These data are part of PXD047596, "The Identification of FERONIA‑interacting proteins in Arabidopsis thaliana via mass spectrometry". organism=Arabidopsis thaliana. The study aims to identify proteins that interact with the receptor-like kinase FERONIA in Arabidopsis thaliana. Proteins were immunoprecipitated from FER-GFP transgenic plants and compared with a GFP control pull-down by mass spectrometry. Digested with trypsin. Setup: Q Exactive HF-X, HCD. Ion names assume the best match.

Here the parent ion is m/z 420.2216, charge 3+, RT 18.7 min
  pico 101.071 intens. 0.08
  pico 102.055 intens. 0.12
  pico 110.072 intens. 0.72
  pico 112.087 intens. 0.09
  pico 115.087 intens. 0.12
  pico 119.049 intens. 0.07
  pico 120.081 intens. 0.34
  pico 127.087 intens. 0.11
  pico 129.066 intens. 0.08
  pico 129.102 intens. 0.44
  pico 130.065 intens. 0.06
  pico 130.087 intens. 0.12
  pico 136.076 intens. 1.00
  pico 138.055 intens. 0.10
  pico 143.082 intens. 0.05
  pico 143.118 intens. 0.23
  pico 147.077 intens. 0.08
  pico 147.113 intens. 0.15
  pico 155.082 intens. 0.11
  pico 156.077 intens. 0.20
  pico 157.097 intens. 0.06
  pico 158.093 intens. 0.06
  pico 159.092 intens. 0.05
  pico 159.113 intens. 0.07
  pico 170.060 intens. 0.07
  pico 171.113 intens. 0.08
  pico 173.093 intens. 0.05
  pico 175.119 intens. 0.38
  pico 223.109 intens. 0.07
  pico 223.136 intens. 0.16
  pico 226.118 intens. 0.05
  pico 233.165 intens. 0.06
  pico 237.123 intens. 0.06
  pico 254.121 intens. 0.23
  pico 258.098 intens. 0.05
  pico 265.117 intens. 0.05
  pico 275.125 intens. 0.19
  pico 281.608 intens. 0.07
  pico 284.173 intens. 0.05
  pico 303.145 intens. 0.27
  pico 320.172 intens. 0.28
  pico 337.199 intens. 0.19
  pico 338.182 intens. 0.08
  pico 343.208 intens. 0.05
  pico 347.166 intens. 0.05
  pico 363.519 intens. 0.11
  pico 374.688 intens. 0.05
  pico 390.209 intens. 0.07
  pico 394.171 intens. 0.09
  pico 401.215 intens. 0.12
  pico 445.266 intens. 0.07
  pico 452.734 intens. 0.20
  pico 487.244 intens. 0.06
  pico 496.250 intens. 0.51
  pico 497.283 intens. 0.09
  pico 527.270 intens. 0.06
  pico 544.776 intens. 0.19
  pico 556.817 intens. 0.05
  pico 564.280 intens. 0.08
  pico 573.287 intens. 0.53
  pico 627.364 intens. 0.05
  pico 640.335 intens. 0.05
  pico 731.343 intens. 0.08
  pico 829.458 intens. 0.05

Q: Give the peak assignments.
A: y1 (175.119), y3 (445.266), y3(2+) (223.136), y6(2+) (374.688), y8(2+) (452.734), y9(2+) (496.250), y10(2+) (544.776), y10(3+) (363.519), y11(2+) (573.287), b2 (171.113), y1-17 (158.093), y6-17 (731.343), y9-18(2+) (487.244), y11-18(2+) (564.280), a2 (143.118), Imm-R-17 (112.087)

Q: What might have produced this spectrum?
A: IGPSGVTSDNRR - near certain